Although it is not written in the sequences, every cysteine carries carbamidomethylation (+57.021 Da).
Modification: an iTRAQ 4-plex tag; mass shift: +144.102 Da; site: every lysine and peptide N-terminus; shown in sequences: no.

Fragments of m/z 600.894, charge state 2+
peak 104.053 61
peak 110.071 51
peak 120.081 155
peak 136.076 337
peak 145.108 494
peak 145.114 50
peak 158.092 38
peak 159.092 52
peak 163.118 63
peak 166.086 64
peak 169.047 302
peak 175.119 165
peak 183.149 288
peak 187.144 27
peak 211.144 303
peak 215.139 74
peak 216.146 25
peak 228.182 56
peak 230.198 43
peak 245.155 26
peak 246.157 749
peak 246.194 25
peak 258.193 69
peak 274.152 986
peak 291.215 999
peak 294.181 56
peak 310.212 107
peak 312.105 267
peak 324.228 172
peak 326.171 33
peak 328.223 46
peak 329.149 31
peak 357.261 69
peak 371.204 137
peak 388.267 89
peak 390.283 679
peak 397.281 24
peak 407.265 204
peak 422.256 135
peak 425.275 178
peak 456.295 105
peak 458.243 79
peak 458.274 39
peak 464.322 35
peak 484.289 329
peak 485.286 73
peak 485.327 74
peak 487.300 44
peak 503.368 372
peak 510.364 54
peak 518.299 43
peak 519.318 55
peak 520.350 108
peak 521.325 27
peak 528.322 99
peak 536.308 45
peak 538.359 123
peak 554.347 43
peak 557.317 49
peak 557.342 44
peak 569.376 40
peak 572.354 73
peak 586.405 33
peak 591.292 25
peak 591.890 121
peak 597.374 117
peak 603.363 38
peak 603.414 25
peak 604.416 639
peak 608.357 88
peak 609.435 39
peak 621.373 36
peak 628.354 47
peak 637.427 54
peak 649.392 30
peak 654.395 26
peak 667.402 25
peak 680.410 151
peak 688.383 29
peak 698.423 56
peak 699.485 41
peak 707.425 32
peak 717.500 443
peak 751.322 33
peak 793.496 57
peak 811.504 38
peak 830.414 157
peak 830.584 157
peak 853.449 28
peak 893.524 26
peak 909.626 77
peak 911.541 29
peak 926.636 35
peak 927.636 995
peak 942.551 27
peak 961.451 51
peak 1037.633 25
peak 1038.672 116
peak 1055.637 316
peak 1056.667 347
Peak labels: 145.108 (cleaved tag); 183.149 (int PL-CO); 187.144 (int LT-CO); 211.144 (int PL); 215.139 (int LT); 246.157 (a1); 274.152 (b1); 291.215 (y1); 310.212 (int LLT-H2O); 324.228 (int PLL); 328.223 (int LLT); 371.204 (b2); 390.283 (y2); 425.275 (int PLLT); 456.295 (a3); 464.322 (y7++); 484.289 (b3); 503.368 (y3); 538.359 (int PLLTL); 569.376 (a4); 586.405 (y4-H2O); 591.890 (parent-H2O++); 597.374 (b4); 604.416 (y4); 637.427 (int PLLTLV); 680.410 (b5-H2O); 698.423 (b5); 699.485 (y5-H2O); 717.500 (y5); 793.496 (b6-H2O); 811.504 (b6); 830.584 (y6); 909.626 (y7-H2O); 927.636 (y7)
Candidates, best first: {"EPLLTLVK": "99%"}
Molecular formula: C51[13C]6H101N11[15N]2O14
Calculated mass: 1199.7733 Da
Explained intensity: 65%
Cleavages seen: 7 of 7
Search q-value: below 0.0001
Protein: 26S proteasome non-ATPase regulatory subunit 2 (Psmd2, Q8VDM4)
Position in protein: 182-189
Order not shown by the fragments: none

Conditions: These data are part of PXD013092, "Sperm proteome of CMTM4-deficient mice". The sample was prepared from Mus musculus. The sample: material: sperm; itraq mix: Cmtm4 knockout and wild type. Protein cleavage by trypsin. Mass spectrometer: Q Exactive.